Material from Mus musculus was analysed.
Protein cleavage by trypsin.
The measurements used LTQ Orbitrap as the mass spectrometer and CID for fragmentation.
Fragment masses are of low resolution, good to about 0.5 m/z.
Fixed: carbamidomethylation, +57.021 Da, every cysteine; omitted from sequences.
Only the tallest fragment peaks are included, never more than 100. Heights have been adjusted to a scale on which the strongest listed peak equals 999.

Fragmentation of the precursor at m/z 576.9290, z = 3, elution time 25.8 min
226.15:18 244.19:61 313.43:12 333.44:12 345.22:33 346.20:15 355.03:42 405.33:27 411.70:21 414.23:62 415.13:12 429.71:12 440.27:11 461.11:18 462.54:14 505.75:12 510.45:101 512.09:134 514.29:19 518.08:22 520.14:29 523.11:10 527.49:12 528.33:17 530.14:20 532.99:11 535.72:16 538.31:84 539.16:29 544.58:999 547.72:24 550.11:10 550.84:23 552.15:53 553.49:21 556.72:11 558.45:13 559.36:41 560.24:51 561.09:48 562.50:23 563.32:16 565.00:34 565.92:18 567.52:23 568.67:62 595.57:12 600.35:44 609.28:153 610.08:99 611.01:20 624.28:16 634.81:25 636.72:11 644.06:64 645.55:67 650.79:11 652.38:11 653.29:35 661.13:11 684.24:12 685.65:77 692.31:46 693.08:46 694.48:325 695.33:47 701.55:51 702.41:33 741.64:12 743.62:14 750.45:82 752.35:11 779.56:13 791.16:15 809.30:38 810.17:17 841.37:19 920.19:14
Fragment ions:
m/z 244.19: y2
m/z 809.30: y8
m/z 405.33: y8++
m/z 510.45: y10++
m/z 750.45: y14++
m/z 345.22: b3
m/z 512.09: b4
m/z 644.06: y13-H3PO4++
m/z 701.55: y14-H3PO4++
m/z 414.23: b4-H3PO4
m/z 692.31: b6-H2O
m/z 411.70: b8-H3PO4++
m/z 694.48: b14-H3PO4++
m/z 609.28: b5 or y12++
m/z 544.58: parent-H3PO4+++
m/z 415.13: b4-H3PO4 iso1
m/z 810.17: y8 iso1
Peptide call: TKDS[Phospho]PTPLGGGRAS[Phospho]PK - 0.95
Molecular formula: C66H115N21O29P2
Intensity explained: 58%
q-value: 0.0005
Source protein: RIMS-binding protein 3 (Rimbp3, Q3V0F0)
Residues: 2-17
Protein's organism: Mus musculus
Measured neutral mass: 1727.765 Da
Residues whose order the peaks leave open: T1-K2, P5-T6, P7-L8, G9-S14, P15-K16